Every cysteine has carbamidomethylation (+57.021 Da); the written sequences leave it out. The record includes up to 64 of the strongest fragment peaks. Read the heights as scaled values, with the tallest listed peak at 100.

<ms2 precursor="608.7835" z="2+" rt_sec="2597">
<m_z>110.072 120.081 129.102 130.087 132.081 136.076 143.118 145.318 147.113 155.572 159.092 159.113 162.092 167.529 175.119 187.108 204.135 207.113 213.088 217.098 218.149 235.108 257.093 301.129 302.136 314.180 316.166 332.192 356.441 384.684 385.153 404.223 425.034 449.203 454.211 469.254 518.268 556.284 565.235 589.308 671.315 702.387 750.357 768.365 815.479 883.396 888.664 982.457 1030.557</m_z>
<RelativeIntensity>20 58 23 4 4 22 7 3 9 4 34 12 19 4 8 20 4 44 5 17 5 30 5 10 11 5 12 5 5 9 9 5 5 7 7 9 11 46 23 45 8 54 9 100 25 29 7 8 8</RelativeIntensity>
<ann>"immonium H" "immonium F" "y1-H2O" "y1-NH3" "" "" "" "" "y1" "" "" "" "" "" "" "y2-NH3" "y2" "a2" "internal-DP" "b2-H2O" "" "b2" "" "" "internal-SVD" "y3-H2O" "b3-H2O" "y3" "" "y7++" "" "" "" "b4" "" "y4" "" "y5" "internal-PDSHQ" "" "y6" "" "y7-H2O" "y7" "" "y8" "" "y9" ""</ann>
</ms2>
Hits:
  FSVDPDSHQGK, probability 99%
Mods: none
Formula: C52H77N15O19
Theoretical neutral mass: 1215.5520 Da
Observed mass: 1215.552 Da
Order not fixed by the main ion series: F1-S2

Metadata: Sample organism: Homo sapiens. For these spectra the fragmentation method was HCD.